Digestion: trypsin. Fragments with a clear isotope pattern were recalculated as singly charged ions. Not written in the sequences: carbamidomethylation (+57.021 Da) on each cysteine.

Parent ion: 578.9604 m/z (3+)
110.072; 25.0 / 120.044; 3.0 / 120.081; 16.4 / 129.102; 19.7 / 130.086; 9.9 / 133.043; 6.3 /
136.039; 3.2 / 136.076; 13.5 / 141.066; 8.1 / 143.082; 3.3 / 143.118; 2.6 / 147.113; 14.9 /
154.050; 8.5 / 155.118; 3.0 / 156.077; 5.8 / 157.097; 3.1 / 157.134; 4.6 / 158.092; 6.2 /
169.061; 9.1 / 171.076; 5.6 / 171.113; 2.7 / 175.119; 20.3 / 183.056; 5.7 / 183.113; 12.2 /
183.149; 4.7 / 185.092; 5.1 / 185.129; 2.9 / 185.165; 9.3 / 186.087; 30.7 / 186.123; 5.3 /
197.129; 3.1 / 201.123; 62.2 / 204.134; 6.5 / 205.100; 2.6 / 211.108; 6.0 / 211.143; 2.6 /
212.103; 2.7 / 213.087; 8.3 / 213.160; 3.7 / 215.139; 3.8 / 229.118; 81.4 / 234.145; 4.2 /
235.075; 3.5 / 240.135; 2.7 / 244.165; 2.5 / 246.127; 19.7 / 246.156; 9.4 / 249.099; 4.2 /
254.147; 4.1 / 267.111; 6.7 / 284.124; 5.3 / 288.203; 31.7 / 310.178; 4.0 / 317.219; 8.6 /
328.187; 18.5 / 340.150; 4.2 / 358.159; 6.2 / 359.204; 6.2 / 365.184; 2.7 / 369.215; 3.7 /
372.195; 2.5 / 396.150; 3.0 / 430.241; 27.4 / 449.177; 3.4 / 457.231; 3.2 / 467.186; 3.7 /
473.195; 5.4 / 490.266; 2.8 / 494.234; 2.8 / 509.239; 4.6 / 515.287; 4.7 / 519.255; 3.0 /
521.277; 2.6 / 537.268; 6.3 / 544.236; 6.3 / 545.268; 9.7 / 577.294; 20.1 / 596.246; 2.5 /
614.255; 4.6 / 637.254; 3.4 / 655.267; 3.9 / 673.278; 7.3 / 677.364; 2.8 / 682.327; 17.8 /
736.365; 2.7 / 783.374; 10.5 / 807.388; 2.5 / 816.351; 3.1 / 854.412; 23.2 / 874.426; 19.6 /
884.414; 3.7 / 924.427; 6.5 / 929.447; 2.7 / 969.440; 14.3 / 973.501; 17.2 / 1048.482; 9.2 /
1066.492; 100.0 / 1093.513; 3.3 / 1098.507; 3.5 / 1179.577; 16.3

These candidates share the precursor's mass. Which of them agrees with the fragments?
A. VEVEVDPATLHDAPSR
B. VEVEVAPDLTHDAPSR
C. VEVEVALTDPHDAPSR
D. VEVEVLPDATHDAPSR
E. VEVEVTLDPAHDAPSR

D, namely VEVEVLPDATHDAPSR.

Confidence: 99%
Peak assignments: immonium H = 110.07, internal PS-CO = 157.10, y1-NH3 = 158.09, y1 = 175.12, internal LP-CO = 183.15, internal PS = 185.09, internal VL-CO = 185.17, a2 = 201.12, b2-H2O = 211.11, internal LP = 211.14, internal PD = 213.09, internal VL = 213.16, b2 = 229.12, internal PDA = 284.12, b3-H2O = 310.18, b3 = 328.19, internal EVE-H2O = 340.15, internal EVE = 358.16, y3 = 359.20, y4 = 430.24, b4 = 457.23, y5 = 545.27, internal PDATHD = 637.25, y6 = 682.33, y7 = 783.37, y8 = 854.41, y9 = 969.44, y10-H2O = 1048.48, y10 = 1066.49, y11 = 1179.58